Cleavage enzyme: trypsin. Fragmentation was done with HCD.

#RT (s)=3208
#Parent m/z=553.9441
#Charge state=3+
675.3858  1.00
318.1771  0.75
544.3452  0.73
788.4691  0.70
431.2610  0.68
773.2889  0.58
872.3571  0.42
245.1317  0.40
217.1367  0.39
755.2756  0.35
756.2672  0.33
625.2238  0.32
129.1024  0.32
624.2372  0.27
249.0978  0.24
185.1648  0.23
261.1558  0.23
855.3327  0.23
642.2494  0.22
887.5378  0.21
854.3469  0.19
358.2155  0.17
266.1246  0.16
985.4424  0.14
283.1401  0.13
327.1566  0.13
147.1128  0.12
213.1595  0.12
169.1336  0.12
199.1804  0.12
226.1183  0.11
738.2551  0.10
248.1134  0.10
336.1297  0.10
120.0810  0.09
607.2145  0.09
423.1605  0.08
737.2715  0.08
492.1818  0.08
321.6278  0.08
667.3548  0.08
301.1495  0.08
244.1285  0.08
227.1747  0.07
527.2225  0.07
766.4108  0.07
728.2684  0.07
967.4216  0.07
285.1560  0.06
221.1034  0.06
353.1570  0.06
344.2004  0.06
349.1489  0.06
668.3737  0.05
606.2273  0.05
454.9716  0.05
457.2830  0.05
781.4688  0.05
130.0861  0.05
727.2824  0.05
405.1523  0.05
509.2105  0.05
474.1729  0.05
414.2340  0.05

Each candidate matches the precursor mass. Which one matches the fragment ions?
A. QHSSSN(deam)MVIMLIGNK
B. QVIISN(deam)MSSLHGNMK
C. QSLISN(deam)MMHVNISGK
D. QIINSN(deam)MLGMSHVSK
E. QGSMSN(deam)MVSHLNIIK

Candidate A.

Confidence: confident
Assigned peaks:
* 129.10 = y_1-H2O
* 130.09 = y_1-NH3
* 147.11 = y_1
* 185.16 = VI-CO internal
* 199.18 = LI-CO internal
* 213.16 = VI internal
* 217.14 = IM-CO internal
* 227.17 = LI internal
* 244.13 = y_2-NH3
* 245.13 = IM internal
* 248.11 = b_2-H2O
* 249.10 = b_2-NH3
* 261.16 = y_2
* 266.12 = b_2
* 285.16 = IGN internal
* 301.15 = y_3-NH3
* 318.18 = y_3
* 321.63 = b_6++
* 336.13 = b_3-NH3
* 344.20 = MVI internal
* 353.16 = b_3
* 358.22 = IML internal
* 414.23 = y_4-NH3
* 423.16 = b_4-NH3
* 431.26 = y_4
* 457.28 = VIML internal
* 509.21 = b_5-H2O
* 527.22 = b_5
* 544.35 = y_5
* 624.24 = b_6-H2O
* 625.22 = b_6-NH3
* 642.25 = b_6
* 675.39 = y_6
* 755.28 = b_7-H2O
* 756.27 = b_7-NH3
* 773.29 = b_7
* 788.47 = y_7
* 854.35 = b_8-H2O
* 855.33 = b_8-NH3
* 872.36 = b_8
* 887.54 = y_8
* 967.42 = b_9-H2O
* 985.44 = b_9